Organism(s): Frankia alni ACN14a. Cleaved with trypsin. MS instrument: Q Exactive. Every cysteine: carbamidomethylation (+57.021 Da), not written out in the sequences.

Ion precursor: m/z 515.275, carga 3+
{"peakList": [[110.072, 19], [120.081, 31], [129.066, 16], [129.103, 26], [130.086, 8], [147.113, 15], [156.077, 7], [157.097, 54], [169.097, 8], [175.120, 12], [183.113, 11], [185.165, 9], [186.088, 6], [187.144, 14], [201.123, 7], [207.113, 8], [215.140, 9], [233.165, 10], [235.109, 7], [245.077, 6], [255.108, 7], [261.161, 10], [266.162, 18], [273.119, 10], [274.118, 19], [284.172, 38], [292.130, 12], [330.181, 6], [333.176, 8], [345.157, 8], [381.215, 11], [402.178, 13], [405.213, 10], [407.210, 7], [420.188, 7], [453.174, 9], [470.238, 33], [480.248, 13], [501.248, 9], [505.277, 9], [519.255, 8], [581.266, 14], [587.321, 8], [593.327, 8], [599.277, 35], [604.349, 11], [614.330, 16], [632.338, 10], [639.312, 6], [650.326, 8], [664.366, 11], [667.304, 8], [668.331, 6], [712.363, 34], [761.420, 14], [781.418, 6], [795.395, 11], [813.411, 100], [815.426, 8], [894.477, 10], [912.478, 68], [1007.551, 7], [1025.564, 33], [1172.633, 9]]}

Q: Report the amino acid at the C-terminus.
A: Lysine [K].

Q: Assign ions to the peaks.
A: 110.072 is immonium H, 120.081 is immonium F, 129.066 is int. GA, 129.103 is a2+, 130.086 is y1-NH3+, 147.113 is y1+, 157.097 is b2+, 183.113 is int. VT-H2O, 186.088 is int. GAG, 187.144 is int. TL-CO, 201.123 is int. VT, 207.113 is y3++, 215.140 is int. TL, 233.165 is int. FL-CO, 235.109 is int. SF, 261.161 is int. FL, 266.162 is y2-H2O+, 273.119 is int. GAGS, 274.118 is int. GSF-H2O, 284.172 is y2+, 292.130 is int. GSF, 405.213 is int. GSFL, 407.210 is y7++, 453.174 is int. EGEH, 470.238 is y4+, 501.248 is b6-H2O+, 519.255 is b6+, 581.266 is y5-H2O+, 599.277 is y5+, 604.349 is a7+, 614.330 is b7-H2O+, 632.338 is b7+, 712.363 is y6+, 795.395 is y7-H2O+, 813.411 is y7+, 894.477 is y8-H2O+, 912.478 is y8+, 1007.551 is y9-H2O+, 1025.564 is y9+, 1172.633 is y10+

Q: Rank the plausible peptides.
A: VGAGSFLVTLEGEHK
Reliability: 99%

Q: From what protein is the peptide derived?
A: YbjN domain-containing protein (FRAAL0949, Q0RS50), residues 31 to 45.

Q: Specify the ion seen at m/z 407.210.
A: The annotation at m/z 407.210 is y7++, which stands for the last 7 residues (TLEGEHK), charge 2+.